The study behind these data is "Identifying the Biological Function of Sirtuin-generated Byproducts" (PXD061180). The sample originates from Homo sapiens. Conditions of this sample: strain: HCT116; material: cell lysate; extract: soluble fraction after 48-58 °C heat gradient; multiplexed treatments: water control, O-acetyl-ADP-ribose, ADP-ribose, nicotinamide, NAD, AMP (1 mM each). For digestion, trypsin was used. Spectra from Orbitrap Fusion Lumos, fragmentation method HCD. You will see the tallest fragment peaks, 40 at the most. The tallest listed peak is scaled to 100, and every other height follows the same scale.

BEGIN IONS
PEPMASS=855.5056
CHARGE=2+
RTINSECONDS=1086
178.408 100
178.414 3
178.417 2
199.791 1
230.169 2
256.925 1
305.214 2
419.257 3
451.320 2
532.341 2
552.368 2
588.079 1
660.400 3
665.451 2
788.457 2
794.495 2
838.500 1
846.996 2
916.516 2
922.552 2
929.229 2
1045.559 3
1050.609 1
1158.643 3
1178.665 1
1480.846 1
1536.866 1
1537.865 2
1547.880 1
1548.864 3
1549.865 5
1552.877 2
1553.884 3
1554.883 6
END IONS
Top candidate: [+304.2071]-NLQQQEITK[+304.2071] (prob. 0.99)
Precursor error: -0.1 ppm
Cleavages seen: 8 of 8
Source protein: Isoform 3 of Kinesin-like protein KIF1B (KIF1B, O60333-3)
Residues: 931-939
Taxon: Homo sapiens
Order not shown by the fragments: none
Peak assignments: whole tag (305.214); b1 (419.257); y1 (451.320); b2 (532.341); y2 (552.368); b3 (660.400); y3 (665.451); b4 (788.457); y4 (794.495); precursor-NH3 2+ (846.996); b5 (916.516); y5 (922.552); b6 (1045.559); y6 (1050.609); b7 (1158.643); y7 (1178.665)